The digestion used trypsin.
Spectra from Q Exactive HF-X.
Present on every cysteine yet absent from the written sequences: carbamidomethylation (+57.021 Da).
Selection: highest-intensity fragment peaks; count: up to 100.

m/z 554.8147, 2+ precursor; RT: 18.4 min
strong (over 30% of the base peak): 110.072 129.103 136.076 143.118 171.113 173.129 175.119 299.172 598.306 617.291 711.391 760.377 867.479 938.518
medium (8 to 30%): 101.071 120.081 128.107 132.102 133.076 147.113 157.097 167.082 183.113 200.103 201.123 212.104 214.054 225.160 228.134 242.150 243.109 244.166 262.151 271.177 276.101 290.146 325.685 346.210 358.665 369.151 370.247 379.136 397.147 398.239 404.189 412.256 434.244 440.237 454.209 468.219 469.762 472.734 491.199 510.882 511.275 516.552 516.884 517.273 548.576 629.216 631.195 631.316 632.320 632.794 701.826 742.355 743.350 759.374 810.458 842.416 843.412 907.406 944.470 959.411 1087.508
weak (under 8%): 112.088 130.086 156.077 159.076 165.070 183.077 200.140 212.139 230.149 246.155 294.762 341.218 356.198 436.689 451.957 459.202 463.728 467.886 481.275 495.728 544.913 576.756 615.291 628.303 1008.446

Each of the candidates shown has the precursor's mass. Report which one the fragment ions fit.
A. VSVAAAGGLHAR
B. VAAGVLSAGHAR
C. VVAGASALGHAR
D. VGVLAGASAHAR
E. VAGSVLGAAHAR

Final answer: B, VAAGVLSAGHAR.

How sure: 99%
Fragment matches: 711.391 is y7, 598.306 is y6, 110.072 is imm. H, 938.518 is y10, 175.119 is y1, 171.113 is b2, 867.479 is y9, 143.118 is a2, 299.172 is b4, 200.103 is internal AAG, 228.134 is internal AGV, 271.177 is a4, 440.237 is y4, 511.275 is y5, 469.762 is y10++, 810.458 is y8, 370.247 is a5, 242.150 is b3, 434.244 is y9++, 398.239 is b5, 356.198 is y7++, 112.088 is imm. R-NH3, 341.218 is internal AGVL, 246.155 is y2